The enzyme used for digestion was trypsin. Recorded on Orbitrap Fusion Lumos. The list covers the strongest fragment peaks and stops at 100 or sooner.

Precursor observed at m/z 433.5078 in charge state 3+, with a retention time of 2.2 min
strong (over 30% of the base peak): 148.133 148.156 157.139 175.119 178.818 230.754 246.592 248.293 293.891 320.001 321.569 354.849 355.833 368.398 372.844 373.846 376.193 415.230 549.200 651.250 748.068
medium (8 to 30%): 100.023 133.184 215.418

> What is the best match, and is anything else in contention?
C(cam)HGHGVC(cam)DSNR
Est. probability: 0.99
Alternatives: none close

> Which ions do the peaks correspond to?
175.119 = y(1) | 246.592 = b(4)^2+ | 376.193 = y(3) | 549.200 = b(5) | 651.250 = y(5)